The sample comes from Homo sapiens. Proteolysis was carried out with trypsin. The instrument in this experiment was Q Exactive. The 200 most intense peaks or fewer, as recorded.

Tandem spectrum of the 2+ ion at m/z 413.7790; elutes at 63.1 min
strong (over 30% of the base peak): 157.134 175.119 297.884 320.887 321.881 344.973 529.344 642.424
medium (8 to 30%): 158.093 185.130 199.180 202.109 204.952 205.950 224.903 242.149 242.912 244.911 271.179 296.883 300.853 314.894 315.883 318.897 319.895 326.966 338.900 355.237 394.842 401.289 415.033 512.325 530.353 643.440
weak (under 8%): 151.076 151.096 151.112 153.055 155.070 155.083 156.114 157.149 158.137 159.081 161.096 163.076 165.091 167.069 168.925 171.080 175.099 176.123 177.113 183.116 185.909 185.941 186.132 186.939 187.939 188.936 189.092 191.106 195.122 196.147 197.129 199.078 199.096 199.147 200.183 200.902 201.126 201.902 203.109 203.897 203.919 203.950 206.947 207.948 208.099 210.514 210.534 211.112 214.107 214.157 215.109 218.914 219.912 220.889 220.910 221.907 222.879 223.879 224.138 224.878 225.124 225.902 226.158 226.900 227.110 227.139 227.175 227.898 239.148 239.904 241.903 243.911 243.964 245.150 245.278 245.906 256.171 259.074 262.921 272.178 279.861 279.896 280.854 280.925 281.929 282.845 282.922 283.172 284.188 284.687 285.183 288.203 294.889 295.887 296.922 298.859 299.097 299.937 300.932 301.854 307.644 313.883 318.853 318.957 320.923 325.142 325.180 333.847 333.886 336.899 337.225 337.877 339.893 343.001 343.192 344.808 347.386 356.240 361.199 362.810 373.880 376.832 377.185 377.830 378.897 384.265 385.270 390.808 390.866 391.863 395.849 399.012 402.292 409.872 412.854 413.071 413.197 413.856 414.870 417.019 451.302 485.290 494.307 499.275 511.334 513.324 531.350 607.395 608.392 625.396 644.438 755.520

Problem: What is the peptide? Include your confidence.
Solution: ALLQLLR 98%

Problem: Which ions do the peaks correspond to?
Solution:
ion	m/z
y_1+	175.119
y_2+	288.203
y_3+	401.289
y_4+	529.344
y_5+	642.424
y_6+	755.520
b_2+	185.130
y_1-NH3+	158.093
y_2-NH3+	271.179
y_3-NH3+	384.265
y_4-H2O+	511.334
y_4-NH3+	512.325
y_5-NH3+	625.396
a_2+	157.134
LLQ internal	355.237
a_2+ isotope	158.137
y_1+ isotope	176.123
b_2+ isotope	186.132
LLQ internal isotope	356.240
y_3-NH3+ isotope	385.270
y_3+ isotope	402.292
y_4-NH3+ isotope	513.324

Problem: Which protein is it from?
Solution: Beta-1,3-N-acetylglucosaminyltransferase manic fringe (MFNG, O00587), residues 151 to 157; it is shared, with other genes numbering 1.

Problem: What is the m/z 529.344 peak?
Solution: mz=529.344; ion=y_4+; description=the last 4 residues (QLLR), charge 1+

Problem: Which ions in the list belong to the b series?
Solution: b2.

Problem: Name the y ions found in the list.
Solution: y1, y2, y3, y4, y5 and y6.